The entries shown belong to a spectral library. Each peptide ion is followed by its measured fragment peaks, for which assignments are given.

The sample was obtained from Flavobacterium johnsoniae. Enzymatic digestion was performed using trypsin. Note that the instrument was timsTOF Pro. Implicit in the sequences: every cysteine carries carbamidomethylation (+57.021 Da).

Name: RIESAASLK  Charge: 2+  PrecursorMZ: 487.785
242.201 1
260.197 2 y2
270.180 1
270.193 1 b2
272.169 1
310.178 1
335.687 1
344.194 1
347.228 2 y3
350.187 3
350.237 1
359.157 1 int. ESAA
371.243 1 a3
381.154 1
391.728 1
416.216 1
418.266 3 y4
442.248 1
445.641 1
456.210 1
458.760 1
468.258 2 b4-18
472.768 1
473.781 1
478.781 4 precursor-18^2
479.272 8 precursor-17^2
516.206 1
529.317 1
539.271 1
541.271 2
541.311 1
556.315 1
557.304 9 b5
558.308 10
577.344 2
600.344 9 a6
604.367 1
611.319 1 b6-17
623.292 1
628.339 20 b6
667.376 1
668.329 4
671.355 2
680.337 2
685.362 3
687.383 9 a7
689.339 1
697.328 1
697.362 21 b7-18
701.343 1
715.372 35 b7
742.425 1
783.373 1
798.444 2
800.464 24 a8
818.365 1
818.465 2 y8
828.455 9 b8
828.498 1
829.460 10
845.488 1
846.462 5
893.467 1
974.563 100 precursor
Assignment confidence: 99%

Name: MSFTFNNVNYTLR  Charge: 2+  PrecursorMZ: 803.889
219.079 10 b2
249.123 19 int. FT
261.088 9
318.137 10
336.155 16 int. SFT
348.134 19 b3-18
349.144 8
363.161 17
374.174 9
384.152 14
386.200 13
389.256 16 y3
421.202 8
422.168 13
449.184 32 b4-18
460.182 10
465.206 9
467.197 19 b4
478.210 8
498.766 15
514.710 11
534.223 9
553.317 10
561.247 11
568.264 13
570.247 8
570.799 10 y9^2
586.282 8
590.226 12
593.269 10
596.250 21 b5-18
613.318 14
615.273 8
622.328 14
630.822 12
666.361 98 y5
694.287 8
694.867 10
695.356 30
696.842 12
721.340 13
730.363 10
736.397 8
748.885 10
765.427 64 y6
781.380 10
786.860 8
795.378 50 precursor-17^2
795.890 9
796.895 9
799.414 15
843.345 15
879.470 53 y7
993.481 8
993.510 85 y8
999.449 12
1020.586 15
1027.452 9
1043.538 10
1058.080 9
1140.588 100 y9
1241.637 36 y10
1371.663 28 y11-17
1606.809 22
Assignment confidence: 99%

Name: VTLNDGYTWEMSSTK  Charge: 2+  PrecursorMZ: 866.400
248.163 4 y2
260.137 4
331.138 4
335.191 4 y3
341.178 3
360.197 4
386.206 3
387.188 7
404.157 3
422.188 3
422.225 9 y4
428.243 4 b4
442.185 3
518.223 3
543.274 18 b5
551.207 3
553.263 8 y5
555.257 3
581.247 3
582.286 3 b6-18
632.259 5
646.287 3
650.292 5
652.332 4
662.317 10
667.342 3
671.294 3
672.813 3
675.885 3
682.307 10 y6
684.287 6
709.810 3 y12^2
717.353 3
718.341 3
719.343 3
724.356 6
735.369 3
747.331 3
792.842 3
801.417 3
838.400 4
840.865 5
856.905 4
871.431 6
969.437 24 y8
1012.464 3
1033.460 5 b9-17
1068.500 12
1077.483 5
1133.504 6
1188.579 3
1189.524 13 y10
1197.566 3
1304.591 3
1343.624 8
1343.662 4
1418.603 5 y12
1531.681 27 y13
1632.713 10 y14
1696.785 7
1713.782 37
1717.796 8
1730.804 100
1734.790 29
Assignment confidence: 99%

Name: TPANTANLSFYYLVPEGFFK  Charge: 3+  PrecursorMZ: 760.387
207.108 5
276.170 2 y2-18
277.154 7 y2-17
284.124 3 int. PEG
327.126 4
362.679 4
384.186 3 b4
426.713 4
428.212 3
432.196 3
437.211 3
441.248 5 y3
474.201 3 int. FYY
481.203 3
498.271 7 y4
509.579 3
538.261 3 b6-18
550.259 3
565.267 4
577.291 3
580.274 2
581.262 2
587.267 3
590.268 3
590.785 28
615.780 3
627.315 3 y5
653.289 4 b7-17
658.319 3
677.326 3
706.349 6 y6-18
724.363 100 y6
756.388 3
766.369 8 b8-17
783.407 7 b8
787.393 3
823.433 39 y7
829.410 3
835.392 12
852.417 14 b9-18
870.425 8 b9
889.499 2
898.443 2
936.523 29 y8
937.510 3
938.522 15
965.472 3
999.487 25 b10-18
999.530 3
1001.513 3
1002.492 5
1017.500 29 b10
1099.581 8 y9
1163.540 2 b11-17
1164.542 3 b11-17 13C
1180.561 27 b11
1180.670 3
1182.604 3
1262.656 3 y10
1326.614 2 b12-17
1327.599 3
1343.627 19 b12
1456.690 3 b13
1538.758 3 b14-17
Assignment confidence: 99%